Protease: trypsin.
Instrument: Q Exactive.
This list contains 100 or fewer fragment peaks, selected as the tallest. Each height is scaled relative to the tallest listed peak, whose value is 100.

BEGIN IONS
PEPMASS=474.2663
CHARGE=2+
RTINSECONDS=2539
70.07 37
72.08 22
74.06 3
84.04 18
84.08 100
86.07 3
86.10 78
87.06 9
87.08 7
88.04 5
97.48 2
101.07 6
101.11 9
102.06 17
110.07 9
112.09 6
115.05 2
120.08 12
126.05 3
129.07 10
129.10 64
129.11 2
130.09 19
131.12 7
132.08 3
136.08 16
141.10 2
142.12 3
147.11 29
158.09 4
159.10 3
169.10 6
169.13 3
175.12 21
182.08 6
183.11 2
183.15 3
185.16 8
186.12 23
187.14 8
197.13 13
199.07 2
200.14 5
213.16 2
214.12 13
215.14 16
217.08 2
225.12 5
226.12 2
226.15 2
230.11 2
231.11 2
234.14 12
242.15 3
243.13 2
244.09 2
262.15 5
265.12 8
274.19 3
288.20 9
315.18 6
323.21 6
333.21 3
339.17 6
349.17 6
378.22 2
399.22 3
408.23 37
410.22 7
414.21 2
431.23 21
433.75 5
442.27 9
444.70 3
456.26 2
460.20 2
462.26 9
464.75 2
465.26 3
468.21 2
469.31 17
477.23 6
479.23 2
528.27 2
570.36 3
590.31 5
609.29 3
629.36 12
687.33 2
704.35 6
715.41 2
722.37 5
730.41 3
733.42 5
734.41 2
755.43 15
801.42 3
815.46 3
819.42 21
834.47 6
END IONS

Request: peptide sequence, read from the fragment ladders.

The 2+ precursor ion, m/z 474.2663, has neutral mass 946.518 Da.

Reading from the C-terminal end, the y series starts at water plus a proton (19.018):
y1 147.11: +128.09 = K
y3 333.21: +186.10 = possibly S + V (order not shown)
y4 462.26: +129.05 = E
y5 609.29: +147.03 = M(+15.99)
y6 722.37: +113.08 = L/I
y7 819.42: +97.05 = P
The whole peptide (MH+) lies 128.11 above the last y ion, matching K

The b series is read from the N-terminus and starts from a proton (1.007):
b2 226.15: +225.14 = possibly K + P (order not shown)
b 801.42: +575.27 = an unassigned stretch
Gap between the last b ion and the whole peptide (MH+, less water): 128.09 = K

Result: KPLM(+15.99)E(186.10 Da)K, incomplete where a mass is shown. Mass does not tell L from I, so L stands for either.

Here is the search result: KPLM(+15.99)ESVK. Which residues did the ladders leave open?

186.10 Da is SV, whose residues add up to 186.100.
The whole peptide comes to 946.516 Da, against 946.518 measured.

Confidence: 98%
Ions assigned:
70.07	immonium P
72.08	immonium V
84.04	immonium E-H2O
84.08	immonium K-NH3
86.10	immonium L/I
101.11	a1
102.06	immonium E
129.10	y1-H2O
130.09	y1-NH3
147.11	y1
226.15	b2
333.21	y3
378.22	y7-CH4SO^2
410.22	y7^2
442.27	parent-CH4SO^2
462.26	y4
465.26	parent-H2O^2
609.29	y5
704.35	y6-H2O
722.37	y6
755.43	y7-CH4SO
801.42	b7
819.42	y7